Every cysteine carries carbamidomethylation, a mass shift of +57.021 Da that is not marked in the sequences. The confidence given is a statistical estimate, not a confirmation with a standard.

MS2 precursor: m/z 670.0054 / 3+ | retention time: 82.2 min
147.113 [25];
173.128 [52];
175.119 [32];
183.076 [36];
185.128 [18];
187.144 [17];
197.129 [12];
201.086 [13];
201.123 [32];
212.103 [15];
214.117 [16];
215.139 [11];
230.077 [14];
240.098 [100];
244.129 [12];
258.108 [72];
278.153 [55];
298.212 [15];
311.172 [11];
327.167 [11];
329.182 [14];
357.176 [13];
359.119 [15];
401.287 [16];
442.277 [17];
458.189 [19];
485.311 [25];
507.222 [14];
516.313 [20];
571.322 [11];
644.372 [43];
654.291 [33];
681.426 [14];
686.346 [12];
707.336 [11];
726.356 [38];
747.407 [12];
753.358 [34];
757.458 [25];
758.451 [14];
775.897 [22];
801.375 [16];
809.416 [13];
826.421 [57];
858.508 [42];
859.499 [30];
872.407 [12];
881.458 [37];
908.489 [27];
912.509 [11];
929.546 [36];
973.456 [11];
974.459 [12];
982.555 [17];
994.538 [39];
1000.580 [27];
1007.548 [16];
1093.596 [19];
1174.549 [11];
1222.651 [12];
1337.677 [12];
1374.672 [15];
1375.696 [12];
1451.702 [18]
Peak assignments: 147.113 y1 | 173.128 internal-VT-CO | 183.076 b2-H2O | 201.086 b2 | 201.123 internal-VT | 214.117 internal-VN | 230.077 internal-ND | 240.098 b3-H2O | 244.129 internal-SGV | 258.108 b3 | 278.153 y2 | 329.182 a4 | 357.176 b4 | 359.119 internal-NDE | 458.189 internal-VNDE | 507.222 y4 | 654.291 y5 | 726.356 y12++ | 753.358 y6 | 775.897 y13++ | 826.421 y14++ | 881.458 y7 | 994.538 y8 | 1093.596 y9 | 1222.651 y10 | 1337.677 y11
Ranking:
1) [+42.0106]-ASGVTVNDEVIKVFNDMK, probability 99%
Explained intensity: 54%
Backbone bonds with an ion: 15 of 17
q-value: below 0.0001
Organism: Mus musculus
Neutral mass: 2006.994 Da

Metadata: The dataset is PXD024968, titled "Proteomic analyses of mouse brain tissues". Species: Mus musculus. The peptides result from digestion with trypsin. Instrument: Q Exactive HF, HCD.